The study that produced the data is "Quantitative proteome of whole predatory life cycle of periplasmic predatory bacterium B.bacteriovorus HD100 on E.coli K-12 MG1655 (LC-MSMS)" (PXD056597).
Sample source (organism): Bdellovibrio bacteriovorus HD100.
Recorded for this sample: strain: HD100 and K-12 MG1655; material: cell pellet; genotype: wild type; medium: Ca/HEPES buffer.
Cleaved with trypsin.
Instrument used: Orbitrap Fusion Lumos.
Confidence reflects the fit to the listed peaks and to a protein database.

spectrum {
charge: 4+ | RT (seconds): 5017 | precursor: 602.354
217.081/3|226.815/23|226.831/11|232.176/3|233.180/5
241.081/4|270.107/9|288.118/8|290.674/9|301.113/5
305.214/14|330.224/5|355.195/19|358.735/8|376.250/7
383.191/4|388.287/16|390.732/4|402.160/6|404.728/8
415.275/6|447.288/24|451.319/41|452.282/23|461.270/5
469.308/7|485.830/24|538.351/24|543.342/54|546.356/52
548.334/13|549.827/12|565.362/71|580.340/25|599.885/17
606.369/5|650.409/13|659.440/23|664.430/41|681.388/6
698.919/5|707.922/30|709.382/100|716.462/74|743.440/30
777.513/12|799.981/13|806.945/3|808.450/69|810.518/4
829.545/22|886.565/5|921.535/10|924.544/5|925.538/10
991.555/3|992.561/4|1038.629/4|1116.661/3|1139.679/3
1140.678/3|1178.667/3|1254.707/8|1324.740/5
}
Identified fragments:
- 709.382: b3
- 808.450: b4
- 543.342: y4²⁺
- 451.319: y1
- 707.922: y7²⁺
- 743.440: y8²⁺
- 580.340: b2
- 485.830: y3²⁺
- 538.351: y2
- 452.282: b1
- 599.885: y5²⁺
- 305.214: intact tag
- 650.409: y6²⁺
- 799.981: y9²⁺
- 548.334: internal DK[TMTpro]
- 921.535: b5
- 270.107: internal ADT-H2O
- 288.118: internal ADT
- 681.388: a3
- 698.919: y7-H2O²⁺
- 217.081: internal DT
Putative peptide: [TMTpro]-FQEVIADTIDK[TMTpro]SK[TMTpro]
Match confidence: 0.99
Molecular formula: C90[13C]21H183N19[15N]6O32